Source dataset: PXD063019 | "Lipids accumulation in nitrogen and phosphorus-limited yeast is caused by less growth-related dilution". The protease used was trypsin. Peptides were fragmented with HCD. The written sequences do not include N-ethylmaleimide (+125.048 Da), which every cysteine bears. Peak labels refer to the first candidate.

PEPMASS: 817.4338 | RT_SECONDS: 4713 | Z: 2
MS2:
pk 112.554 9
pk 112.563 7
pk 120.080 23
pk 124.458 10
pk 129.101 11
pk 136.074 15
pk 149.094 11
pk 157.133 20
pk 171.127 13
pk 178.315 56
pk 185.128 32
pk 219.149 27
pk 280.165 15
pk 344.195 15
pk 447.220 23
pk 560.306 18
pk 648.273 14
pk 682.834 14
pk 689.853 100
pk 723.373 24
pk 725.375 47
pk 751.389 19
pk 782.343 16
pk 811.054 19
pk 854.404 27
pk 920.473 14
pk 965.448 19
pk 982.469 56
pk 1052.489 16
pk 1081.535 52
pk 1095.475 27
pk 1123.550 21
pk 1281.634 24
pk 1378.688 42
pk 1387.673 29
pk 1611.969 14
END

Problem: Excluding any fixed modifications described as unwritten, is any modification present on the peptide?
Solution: None to report.

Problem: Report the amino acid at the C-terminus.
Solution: Lysine [K].

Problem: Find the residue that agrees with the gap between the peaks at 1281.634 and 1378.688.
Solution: The residue mass of proline (P) is 97.053, which matches the gap of 97.054.

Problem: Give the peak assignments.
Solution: [(447.220, "y5"), (560.306, "y6 +I"), (723.373, "y7 +Y"), (854.404, "y8 +M"), (982.469, "y9 +Q"), (1081.535, "y10 +V"), (1281.634, "y12 +SL"), (1378.688, "y13 +P"), (689.853, "y13 2+"), (725.375, "y14 2+ +A"), (185.128, "b2 +LA"), (129.101, "y1-H2O"), (965.448, "y9-NH3"), (157.133, "a2"), (136.074, "Y immonium")]

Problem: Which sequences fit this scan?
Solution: LAAPSLVQMYIGDGAK
Estimated confidence: high

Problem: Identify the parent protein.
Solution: 26S proteasome regulatory subunit 6A (RHTO0S_34e00474g, A0A061BK70, Rhodotorula toruloides), residues 274 to 289; the same sequence is also encoded elsewhere (other genes: 2).

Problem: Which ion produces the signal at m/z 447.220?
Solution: The m/z 447.220 peak is y5, meaning the last 5 residues (GDGAK), charge 1+.

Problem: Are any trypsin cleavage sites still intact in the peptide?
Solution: Missed sites: 0.